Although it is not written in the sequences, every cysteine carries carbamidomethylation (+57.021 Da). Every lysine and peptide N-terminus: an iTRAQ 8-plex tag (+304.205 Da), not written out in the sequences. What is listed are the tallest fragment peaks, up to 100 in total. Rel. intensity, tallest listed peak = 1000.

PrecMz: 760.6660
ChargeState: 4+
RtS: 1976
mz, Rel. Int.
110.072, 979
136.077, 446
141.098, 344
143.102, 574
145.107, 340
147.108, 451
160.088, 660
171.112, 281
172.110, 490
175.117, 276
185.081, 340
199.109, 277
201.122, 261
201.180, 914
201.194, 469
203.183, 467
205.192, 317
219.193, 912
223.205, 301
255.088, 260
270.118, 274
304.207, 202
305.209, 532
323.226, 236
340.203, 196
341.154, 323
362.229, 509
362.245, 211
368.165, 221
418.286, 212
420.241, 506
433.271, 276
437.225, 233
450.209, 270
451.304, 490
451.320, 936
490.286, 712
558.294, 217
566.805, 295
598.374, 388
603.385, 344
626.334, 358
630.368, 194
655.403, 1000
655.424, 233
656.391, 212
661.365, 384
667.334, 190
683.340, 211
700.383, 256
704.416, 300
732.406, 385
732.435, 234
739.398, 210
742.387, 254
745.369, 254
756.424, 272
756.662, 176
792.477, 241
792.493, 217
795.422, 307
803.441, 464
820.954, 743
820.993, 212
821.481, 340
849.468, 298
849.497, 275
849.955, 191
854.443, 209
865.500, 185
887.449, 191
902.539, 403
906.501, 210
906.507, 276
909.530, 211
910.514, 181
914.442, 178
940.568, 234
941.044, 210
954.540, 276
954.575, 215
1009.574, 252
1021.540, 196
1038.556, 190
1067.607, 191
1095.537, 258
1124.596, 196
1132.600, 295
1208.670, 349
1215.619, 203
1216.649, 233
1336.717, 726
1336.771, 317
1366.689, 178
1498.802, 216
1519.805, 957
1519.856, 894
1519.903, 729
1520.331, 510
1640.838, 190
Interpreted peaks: 110.072 [immonium H], 305.209 [intact tag], 362.229 [b1], 433.271 [b2], 451.320 [y1], 490.286 [b3], 558.294 [y7-NH3++], 566.805 [y7++], 603.385 [b4], 655.403 [y3], 700.383 [y10++], 704.416 [a5], 732.406 [b5], 756.424 [parent-NH3++++], 792.477 [y4], 803.441 [b6], 820.954 [b14++], 849.468 [b15++], 902.539 [b7], 906.507 [y5], 954.540 [b17++], 1067.607 [b19++], 1124.596 [b20++], 1132.600 [y7], 1520.331 [parent++]
Putative IDs:
#1 GAGLEAVISIRPGN[+0.9840]GPLPENHGFK (high)
PTMs: deamidation on N14
Matched intensity: 31%
Bonds covered: 14 of 23
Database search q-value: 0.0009
Neutral mass: 3038.635 Da

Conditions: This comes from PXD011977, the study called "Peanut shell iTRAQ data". Source organism: Arachis hypogaea. The sample: run type: fraction series; material: shell; extract: high-pH reversed-phase peptide fraction; itraq channels: mixed treatment conditions. The proteins were cleaved with trypsin. The instrument was TripleTOF 5600.